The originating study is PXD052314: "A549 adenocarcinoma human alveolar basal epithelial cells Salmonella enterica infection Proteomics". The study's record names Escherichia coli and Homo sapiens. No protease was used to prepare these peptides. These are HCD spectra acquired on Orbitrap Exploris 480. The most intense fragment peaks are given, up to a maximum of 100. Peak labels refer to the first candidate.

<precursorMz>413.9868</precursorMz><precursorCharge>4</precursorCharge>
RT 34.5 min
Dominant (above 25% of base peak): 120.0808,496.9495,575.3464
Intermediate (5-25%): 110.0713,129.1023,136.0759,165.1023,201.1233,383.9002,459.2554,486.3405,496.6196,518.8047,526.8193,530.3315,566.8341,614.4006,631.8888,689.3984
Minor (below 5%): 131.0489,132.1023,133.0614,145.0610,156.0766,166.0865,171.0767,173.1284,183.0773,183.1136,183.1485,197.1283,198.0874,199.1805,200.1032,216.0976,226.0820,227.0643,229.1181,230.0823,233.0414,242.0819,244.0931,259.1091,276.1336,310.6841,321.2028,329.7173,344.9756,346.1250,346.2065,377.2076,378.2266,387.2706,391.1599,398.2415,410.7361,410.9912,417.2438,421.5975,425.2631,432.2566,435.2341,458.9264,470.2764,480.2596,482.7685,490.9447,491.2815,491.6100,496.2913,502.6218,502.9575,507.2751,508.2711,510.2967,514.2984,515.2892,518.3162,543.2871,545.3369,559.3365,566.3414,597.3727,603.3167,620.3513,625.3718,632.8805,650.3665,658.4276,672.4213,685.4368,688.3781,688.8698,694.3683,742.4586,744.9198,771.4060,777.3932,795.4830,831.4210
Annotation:
ion	m/z
immonium H	110.0713
immonium F	120.0808
y1	132.1023
int DL-CO	201.1233
int QD-CO	216.0976
int DL	229.1181
int QD	244.0931
b2-NH3	259.1091
b2	276.1336
y5-NH3^2+	321.2028
y5^2+	329.7173
y9^3+	383.9002
b3	391.1599
y6^2+	398.2415
y3	417.2438
y10^3+	421.5975
y12^3+	502.6218
y12^3+ isotope	502.9575
y8-NH3^2+	518.3162
y8^2+	526.8193
y4	530.3315
y9-H2O^2+	566.3414
y9-NH3^2+	566.8341
y9^2+	575.3464
y10^2+	631.8888
y5	658.4276
b11-NH3^2+	688.3781
y11^2+	689.3984
y12-NH3^2+	744.9198
y6	795.4830
Proposed peptide: FQDLPTRHKIREL (prob. 0.99)
PTMs: none
Molecular formula: C74H121N23O20
Theoretical neutral mass: 1651.9158 Da
Backbone bonds with an ion: 10 of 12
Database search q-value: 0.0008
Source protein: DNA replication licensing factor MCM6 (MCM6, Q14566)
Measured neutral mass: 1651.918 Da
Residues whose order the peaks leave open: T6-R7, R11-E12